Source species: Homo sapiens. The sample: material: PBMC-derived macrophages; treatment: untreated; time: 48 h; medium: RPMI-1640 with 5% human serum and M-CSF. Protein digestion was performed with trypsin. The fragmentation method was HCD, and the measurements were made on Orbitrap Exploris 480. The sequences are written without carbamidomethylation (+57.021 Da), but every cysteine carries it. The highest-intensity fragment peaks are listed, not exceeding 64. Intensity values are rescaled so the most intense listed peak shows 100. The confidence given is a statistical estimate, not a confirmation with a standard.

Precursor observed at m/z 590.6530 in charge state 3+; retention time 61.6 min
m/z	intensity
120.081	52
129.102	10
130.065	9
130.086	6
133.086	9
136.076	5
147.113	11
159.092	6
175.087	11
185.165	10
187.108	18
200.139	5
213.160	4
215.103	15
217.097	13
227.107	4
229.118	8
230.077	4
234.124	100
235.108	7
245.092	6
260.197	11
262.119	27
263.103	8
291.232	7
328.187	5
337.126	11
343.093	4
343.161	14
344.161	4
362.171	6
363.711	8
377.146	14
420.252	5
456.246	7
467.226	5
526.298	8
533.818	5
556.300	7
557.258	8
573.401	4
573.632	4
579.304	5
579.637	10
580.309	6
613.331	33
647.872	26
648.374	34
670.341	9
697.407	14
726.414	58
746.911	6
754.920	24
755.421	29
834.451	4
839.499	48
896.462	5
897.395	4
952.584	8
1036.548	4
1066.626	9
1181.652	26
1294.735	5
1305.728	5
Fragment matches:
120.081	imm(F)
129.102	y1-H2O
130.086	y1-NH3
147.113	y1
185.165	internal VI-CO
187.108	internal DV-CO
213.160	internal VI
215.103	internal DV
229.118	internal ID
230.077	internal DN
234.124	a2
235.108	internal FD-CO
245.092	b2-NH3
260.197	y2
262.119	b2
263.103	internal FD
328.187	internal DVI
343.161	internal IDN
362.171	internal FDV
363.711	y6^2
377.146	b3
420.252	y7^2
456.246	internal IDNL
467.226	internal ISHE
526.298	y4
533.818	y9^2
613.331	y5
647.872	y11^2
648.374	y11^2 13C
697.407	y12^2
726.414	y6
754.920	y13^2
755.421	y13^2 13C
839.499	y7
952.584	y8
1066.626	y9
1181.652	y10
1294.735	y11
Plausible peptides: {"NFDVIDNLIISHELK": "confident"}
Mods: none | Chemical formula: C80H128N20O25 | Monoisotopic mass: 1768.9359 Da | Organism: Homo sapiens | Measured neutral mass: 1768.937 Da